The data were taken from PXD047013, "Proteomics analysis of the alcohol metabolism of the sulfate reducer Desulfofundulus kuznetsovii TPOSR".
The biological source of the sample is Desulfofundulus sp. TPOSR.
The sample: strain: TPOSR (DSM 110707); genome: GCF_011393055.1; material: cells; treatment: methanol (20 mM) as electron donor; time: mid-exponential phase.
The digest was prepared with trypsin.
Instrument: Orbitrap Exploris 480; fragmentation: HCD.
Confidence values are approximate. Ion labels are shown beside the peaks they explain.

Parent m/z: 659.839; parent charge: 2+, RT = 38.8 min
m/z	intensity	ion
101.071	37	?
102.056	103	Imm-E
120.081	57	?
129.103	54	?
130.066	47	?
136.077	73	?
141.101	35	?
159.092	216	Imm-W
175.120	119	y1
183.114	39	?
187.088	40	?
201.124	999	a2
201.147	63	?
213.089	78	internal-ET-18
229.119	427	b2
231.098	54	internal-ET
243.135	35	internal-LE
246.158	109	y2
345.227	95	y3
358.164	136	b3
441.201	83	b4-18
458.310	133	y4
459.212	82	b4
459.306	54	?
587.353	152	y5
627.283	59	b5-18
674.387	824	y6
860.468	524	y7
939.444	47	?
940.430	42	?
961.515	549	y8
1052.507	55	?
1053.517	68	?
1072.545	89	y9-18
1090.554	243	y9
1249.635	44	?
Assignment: DLETWSELVAR, 99%
Molecular formula: C58H91N15O20
Monoisotopic mass: 1317.6565 Da
Cleavages seen: 9 of 10
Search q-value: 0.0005
Protein match: Phenylacetate-coenzyme A ligase (SAMN02745219_02829, A0A1M6KAR2)
Observed mass: 1317.663 Da